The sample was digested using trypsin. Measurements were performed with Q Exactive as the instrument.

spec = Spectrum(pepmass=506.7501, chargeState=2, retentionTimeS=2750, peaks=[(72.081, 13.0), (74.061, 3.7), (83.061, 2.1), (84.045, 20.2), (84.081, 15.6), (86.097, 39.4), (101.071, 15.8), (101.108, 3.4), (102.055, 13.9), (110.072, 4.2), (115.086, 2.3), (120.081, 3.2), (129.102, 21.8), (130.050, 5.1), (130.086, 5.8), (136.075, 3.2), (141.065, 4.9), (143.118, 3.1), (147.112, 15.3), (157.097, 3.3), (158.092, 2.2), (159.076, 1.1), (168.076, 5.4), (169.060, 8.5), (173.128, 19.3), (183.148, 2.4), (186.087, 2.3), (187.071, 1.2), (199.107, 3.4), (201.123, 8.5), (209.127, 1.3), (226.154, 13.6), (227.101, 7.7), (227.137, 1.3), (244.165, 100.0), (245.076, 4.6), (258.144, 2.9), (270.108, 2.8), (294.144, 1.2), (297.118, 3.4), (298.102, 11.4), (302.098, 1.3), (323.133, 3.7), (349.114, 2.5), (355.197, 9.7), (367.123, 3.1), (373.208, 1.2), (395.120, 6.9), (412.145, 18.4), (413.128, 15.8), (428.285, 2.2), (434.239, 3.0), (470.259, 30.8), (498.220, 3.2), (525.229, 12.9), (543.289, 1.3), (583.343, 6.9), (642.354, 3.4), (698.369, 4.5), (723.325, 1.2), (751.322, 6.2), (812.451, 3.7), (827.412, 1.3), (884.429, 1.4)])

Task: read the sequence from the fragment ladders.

Taking the precursor at m/z 506.7501 with its charge of 2+, we get a neutral mass of 1011.486 Da.

We read the y series from the C-terminus, starting from water plus a proton (19.018):
y1 147.112: +128.094 = K
y2 244.165: +97.053 = P
y3 373.208: +129.043 = E
y4 470.259: +97.051 = P
y5 583.343: +113.084 = L/I
y6 698.369: +115.026 = D
y7 827.412: +129.043 = E
y8 884.429: +57.017 = G
Gap between the last y ion and the whole peptide (MH+): 128.06 = Q

The peptide matched here is QGEDIPEPK; its mass is calculated as 1011.487 Da. The masses do not tell L from I, so that choice is not read from the ladders.

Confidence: 99%
Explained peaks: 244.17 y2; 86.10 L/I immonium; 470.26 y4; 129.10 y1-H2O; 84.05 E-H2O immonium; 412.15 b4-H2O; 101.07 a1; 413.13 b4-NH3; 84.08 K-NH3 immonium; 147.11 y1; 102.06 E immonium; 226.15 y2-H2O; 525.23 b5-H2O; 298.10 b3-NH3; 355.20 y3-H2O; 169.06 b2-NH3; 227.10 internal PE; 583.34 y5; 751.32 b7-H2O; 130.09 y1-NH3; 168.08 b2-H2O; 245.08 internal ED; 698.37 y6; 297.12 b3-H2O; 199.11 internal PE-CO; 101.11 K immonium; 186.09 b2; 158.09 a2; 884.43 y8; 302.10 internal GED; 227.14 y2-NH3; 827.41 y7; 373.21 y3; 187.07 internal GE; 159.08 internal GE-CO